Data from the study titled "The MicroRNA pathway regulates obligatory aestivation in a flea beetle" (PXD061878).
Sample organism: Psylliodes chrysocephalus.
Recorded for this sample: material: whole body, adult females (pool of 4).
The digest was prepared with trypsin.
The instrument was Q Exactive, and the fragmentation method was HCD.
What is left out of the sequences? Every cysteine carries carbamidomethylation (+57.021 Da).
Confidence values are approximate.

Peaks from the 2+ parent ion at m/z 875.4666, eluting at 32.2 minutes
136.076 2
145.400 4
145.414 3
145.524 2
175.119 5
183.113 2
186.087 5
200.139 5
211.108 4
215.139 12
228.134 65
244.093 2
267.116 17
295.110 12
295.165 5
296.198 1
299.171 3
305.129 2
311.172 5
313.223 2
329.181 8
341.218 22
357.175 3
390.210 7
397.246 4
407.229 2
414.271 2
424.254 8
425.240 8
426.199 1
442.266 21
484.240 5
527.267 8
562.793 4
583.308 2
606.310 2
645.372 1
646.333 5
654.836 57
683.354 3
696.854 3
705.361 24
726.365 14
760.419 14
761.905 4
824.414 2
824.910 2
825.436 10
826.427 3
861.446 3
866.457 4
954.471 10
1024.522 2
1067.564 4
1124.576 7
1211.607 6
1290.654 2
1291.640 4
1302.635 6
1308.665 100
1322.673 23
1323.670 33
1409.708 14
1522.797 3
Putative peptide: LNITPSGLEVAQHSQR
Match confidence: 99%
Chemical formula: C74H124N24O25; Theoretical neutral mass: 1748.9169 Da; Mass error: +1.0 ppm; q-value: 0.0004; Protein's organism: Psylliodes chrysocephalus; Residues the ladder does not order: L1-N2, A11-Q12, S14-Q15
Fragment annotation: 1308.67 -> y12, 228.13 -> b2, 654.84 -> y12++, 705.36 -> y13++, 341.22 -> b3, 442.27 -> b4, 1409.71 -> y13, 726.37 -> y6, 215.14 -> int IT, 954.47 -> y8, 825.44 -> y7, 424.25 -> b4-H2O, 329.18 -> int NIT, 425.24 -> b4-NH3, 527.27 -> y4, 390.21 -> y3, 1124.58 -> y10, 1211.61 -> y11, 175.12 -> y1, 484.24 -> int PSGLE, 200.14 -> a2, 311.17 -> int NIT-H2O, 761.91 -> y14++, 211.11 -> b2-NH3, 866.46 -> parent-H2O++, 1291.64 -> y12-NH3, 562.79 -> y10++, 1067.56 -> y9, 696.85 -> y13-NH3++, 299.17 -> int VAQ, 1522.80 -> y14, 606.31 -> y11++, 313.22 -> a3, 583.31 -> int PSGLEV, 1290.65 -> y12-H2O, 414.27 -> a4